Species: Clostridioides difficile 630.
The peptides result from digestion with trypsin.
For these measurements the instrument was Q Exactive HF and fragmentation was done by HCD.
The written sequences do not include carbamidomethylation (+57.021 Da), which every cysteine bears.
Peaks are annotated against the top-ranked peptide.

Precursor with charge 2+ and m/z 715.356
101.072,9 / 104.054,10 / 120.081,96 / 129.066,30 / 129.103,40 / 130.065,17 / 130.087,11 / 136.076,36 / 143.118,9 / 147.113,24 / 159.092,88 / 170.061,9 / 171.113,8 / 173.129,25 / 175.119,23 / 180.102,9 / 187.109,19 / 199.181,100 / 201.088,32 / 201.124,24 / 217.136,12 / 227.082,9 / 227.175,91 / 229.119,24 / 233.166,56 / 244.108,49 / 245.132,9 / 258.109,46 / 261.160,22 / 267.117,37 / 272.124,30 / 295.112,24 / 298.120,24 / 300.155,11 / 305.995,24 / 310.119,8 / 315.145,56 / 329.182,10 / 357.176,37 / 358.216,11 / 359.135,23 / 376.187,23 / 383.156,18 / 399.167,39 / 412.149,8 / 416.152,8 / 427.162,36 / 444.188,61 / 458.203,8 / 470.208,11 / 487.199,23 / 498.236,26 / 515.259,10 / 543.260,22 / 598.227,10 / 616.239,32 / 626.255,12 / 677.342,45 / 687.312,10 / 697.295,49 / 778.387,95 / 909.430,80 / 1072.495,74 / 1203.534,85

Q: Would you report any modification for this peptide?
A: Negative.

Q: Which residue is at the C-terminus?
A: Arginine, R.

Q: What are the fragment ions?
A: 104.054 imm. M | 136.076 imm. Y | 175.119 y1 | 199.181 a2 | 227.175 b2 | 358.216 b3 | 677.342 y6 | 778.387 y7 | 909.430 y8 | 1072.495 y9 | 1203.534 y10

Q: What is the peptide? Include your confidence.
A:
- IIMYMTGMSNIR, high, 99%

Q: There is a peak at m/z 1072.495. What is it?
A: Ion y9 is the peak at m/z 1072.495: the last 9 residues (YMTGMSNIR), charge 1+.

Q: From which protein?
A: Asparagine--tRNA ligase (asnC, Q185B5), residues 440 to 451.

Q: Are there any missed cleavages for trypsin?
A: None were missed.